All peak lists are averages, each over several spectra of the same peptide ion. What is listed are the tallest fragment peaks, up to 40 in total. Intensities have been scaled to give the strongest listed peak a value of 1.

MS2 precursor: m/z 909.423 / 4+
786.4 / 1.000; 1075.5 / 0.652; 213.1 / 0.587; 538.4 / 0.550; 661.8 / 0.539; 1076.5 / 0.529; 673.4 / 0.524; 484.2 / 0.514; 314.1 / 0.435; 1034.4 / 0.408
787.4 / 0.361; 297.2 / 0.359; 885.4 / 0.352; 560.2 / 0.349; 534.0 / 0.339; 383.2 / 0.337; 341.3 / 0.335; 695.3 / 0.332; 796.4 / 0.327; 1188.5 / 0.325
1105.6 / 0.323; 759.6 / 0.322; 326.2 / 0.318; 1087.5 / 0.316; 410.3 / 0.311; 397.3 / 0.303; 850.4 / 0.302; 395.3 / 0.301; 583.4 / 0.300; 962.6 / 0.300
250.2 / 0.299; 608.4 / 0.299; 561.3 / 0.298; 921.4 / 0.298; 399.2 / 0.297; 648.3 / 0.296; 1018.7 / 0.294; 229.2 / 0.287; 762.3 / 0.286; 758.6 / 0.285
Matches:
- AMLEAMMAAPVGDDVYGDDPTVNALQDYAAEL[Label:13C(6)]SGK, 0.60
Fragment annotation:
m/z 341.3: y7++
m/z 1087.5: y10
m/z 410.3: y4

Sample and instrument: The sample originates from Escherichia coli. Precursor fragmentation: HCD. Fragment masses are of low resolution, good to about 0.5 m/z.